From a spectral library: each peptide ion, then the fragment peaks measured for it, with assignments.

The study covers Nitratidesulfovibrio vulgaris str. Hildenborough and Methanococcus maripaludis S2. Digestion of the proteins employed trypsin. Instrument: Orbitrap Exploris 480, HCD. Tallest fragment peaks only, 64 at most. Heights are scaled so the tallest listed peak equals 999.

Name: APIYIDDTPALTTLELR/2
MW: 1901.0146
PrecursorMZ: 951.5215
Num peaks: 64
104.054 76
110.072 179
120.081 191
129.103 504
136.076 292 immonium Y
141.103 197 a2
143.119 70
147.114 86
169.098 424 b2
171.114 66
175.120 188 y1
183.150 155 int(PI-CO)
185.166 77
200.140 56
201.125 76
211.145 106 int(PI)
213.161 64
226.156 53
246.093 64
249.161 106 int(IY-CO)
260.088 67
277.157 107 int(IY)
282.183 341 b3
288.204 100 y2
364.188 93
374.210 249 int(PIY)
417.252 300 y3
445.247 432 b4
457.243 129
487.294 80 int(PIYI)
530.337 167 y4
558.331 161 b5
602.318 69 int(PIYID)
631.383 66 y5
673.359 97 b6
732.427 127 y6
788.392 91 b7
813.499 66
845.494 89
861.444 65 a8
871.434 67
889.443 100 b8
916.526 103
933.519 116
942.491 77
1003.545 115
1013.604 999 y9
1060.117 107
1060.583 58
1114.652 407 y10
1123.620 71
1124.124 156
1124.610 102
1175.570 57
1188.162 98
1188.648 97
1211.643 67
1229.681 357 y11
1244.688 60
1326.697 83 y12-H2O
1344.706 934 y12
1457.792 484 y13
1620.859 324 y14
1733.956 58 y15
Match confidence: very high, 99%